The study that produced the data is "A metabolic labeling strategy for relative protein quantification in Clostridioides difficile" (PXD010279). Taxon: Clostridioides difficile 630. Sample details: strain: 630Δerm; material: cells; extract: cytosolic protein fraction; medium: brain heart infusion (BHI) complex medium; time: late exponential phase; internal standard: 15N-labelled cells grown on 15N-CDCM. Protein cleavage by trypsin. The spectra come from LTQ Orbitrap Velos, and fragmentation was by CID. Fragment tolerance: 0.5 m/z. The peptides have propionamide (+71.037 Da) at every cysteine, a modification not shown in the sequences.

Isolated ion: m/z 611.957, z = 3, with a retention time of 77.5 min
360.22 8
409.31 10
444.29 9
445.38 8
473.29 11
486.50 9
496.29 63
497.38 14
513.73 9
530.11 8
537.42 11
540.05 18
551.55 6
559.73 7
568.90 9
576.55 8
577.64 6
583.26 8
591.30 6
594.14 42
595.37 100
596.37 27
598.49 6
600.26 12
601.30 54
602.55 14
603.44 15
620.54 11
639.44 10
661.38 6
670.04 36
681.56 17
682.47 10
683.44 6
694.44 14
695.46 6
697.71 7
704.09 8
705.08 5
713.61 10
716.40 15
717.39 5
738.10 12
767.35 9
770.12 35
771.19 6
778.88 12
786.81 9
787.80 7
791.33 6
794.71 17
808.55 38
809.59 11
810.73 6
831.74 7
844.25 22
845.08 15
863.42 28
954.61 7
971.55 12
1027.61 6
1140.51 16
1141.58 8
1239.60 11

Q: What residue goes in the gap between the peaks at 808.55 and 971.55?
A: Difference 163.00, in line with tyrosine (Y) (residue mass 163.06).

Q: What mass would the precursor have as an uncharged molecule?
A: 1832.849 Da; that is (m/z − 1.00728) times 3.

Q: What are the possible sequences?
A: {"MDILGADFYNVVSMMK": "almost certain, 99%"}

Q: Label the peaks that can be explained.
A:
- 360.22: b3
- 409.31: y3
- 473.29: b4
- 486.50: y8(2+)
- 496.29: y4
- 497.38: y4 M+1
- 513.73: b9(2+)
- 559.73: y9(2+)
- 583.26: b6-18
- 595.37: y5
- 596.37: y5 M+1
- 601.30: b6
- 620.54: b11(2+)
- 670.04: b12(2+)
- 681.56: y12(2+)
- 694.44: y6
- 695.46: y6 M+1
- 713.61: b13(2+)
- 716.40: b7
- 717.39: b7 M+1
- 738.10: y13(2+)
- 770.12: b14-18(2+)
- 778.88: b14(2+)
- 794.71: y14(2+)
- 808.55: y7
- 809.59: y7 M+1
- 863.42: b8
- 971.55: y8
- 1140.51: b10
- 1141.58: b10 M+1
- 1239.60: b11